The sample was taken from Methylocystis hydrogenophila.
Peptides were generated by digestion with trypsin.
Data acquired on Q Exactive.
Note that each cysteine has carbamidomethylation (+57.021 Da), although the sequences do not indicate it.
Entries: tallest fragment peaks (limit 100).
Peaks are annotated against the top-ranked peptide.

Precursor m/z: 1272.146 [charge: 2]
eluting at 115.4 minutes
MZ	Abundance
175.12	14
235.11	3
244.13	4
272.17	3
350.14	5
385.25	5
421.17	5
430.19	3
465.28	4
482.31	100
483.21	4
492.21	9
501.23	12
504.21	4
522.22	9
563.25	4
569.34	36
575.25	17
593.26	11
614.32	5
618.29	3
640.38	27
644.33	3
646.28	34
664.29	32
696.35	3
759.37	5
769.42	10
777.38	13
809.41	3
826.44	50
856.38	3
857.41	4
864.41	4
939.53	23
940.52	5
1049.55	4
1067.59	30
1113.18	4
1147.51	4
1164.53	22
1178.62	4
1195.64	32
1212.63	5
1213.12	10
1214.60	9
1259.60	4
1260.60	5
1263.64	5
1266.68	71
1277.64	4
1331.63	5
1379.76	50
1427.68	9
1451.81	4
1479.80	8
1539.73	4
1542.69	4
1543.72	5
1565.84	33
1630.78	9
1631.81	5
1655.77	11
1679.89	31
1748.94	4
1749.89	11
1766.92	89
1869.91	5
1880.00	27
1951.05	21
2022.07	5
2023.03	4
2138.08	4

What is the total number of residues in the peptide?
Residues: 24.

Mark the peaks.
175.12,y1+
385.25,y3+
482.31,y4+
569.34,y5+
640.38,y6+
769.42,y7+
826.44,y8+
939.53,y9+
1067.59,y10+
1195.64,y11+
1266.68,y12+
1379.76,y13+
1565.84,y14+
1679.89,y15+
1766.92,y16+
1880.00,y17+
1951.05,y18+
2022.07,y19+
244.13,b3+
522.22,b5+
593.26,b6+
664.29,b7+
777.38,b8+
864.41,b9+
1164.53,b11+
465.28,y4-NH3+
809.41,y8-NH3+
1178.62,y11-NH3+
1749.89,y16-NH3+
1213.12,y23-NH3++
504.21,b5-H2O+
575.25,b6-H2O+
646.28,b7-H2O+
759.37,b8-H2O+
1147.51,b11-NH3+
1259.60,b12-H2O+
1260.60,b12-NH3+
1331.63,b13-NH3+
1263.64,parent-NH3++
235.11,internal AY
350.14,internal AYD
421.17,internal AAYD

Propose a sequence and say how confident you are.
- TAAYDAAISNWLAQQIGEASPPLR (confidence 99%)

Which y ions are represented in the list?
y1, y3, y4, y5, y6, y7, y8, y9, y10, y11, y12, y13, y14, y15, y16, y17, y18 and y19.

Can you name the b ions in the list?
b3, b5, b6, b7, b8, b9 and b11.